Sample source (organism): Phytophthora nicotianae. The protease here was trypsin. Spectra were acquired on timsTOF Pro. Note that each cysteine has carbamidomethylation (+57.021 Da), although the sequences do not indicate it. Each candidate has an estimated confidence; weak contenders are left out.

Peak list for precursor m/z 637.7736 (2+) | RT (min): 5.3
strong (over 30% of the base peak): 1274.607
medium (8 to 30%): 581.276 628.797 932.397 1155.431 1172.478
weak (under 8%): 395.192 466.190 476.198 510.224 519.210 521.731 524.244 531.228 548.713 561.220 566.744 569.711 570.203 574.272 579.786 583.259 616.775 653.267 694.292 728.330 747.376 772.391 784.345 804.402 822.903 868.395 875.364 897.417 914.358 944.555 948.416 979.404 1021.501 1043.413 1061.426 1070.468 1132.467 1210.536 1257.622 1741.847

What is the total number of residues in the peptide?
Residues: 12.

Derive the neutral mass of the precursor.
Multiplying (m/z − 1.00728) by 2 gives a neutral mass of 1273.533 Da.

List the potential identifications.
AAAEGM(ox)FADM(ox)TK
Probability correct: 99%

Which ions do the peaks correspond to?
395.192 (y3); 510.224 (y4); 531.228 (y9^2); 566.744 (y10^2); 694.292 (b7); 728.330 (y6); 868.395 (y8-64); 875.364 (y7); 914.358 (y8-18); 932.397 (y8); 1043.413 (y9-18); 1061.426 (y9); 1132.467 (y10)

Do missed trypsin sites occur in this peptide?
No, none.

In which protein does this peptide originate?
Uncharacterized protein (L914_17635, W2MGI8), residues 973 to 984; the same sequence is also encoded elsewhere (other genes: 4).

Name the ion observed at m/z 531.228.
For m/z 531.228, the assignment is y9^2: the last 9 residues (EGMFADMTK), charge 2+.

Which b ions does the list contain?
b7.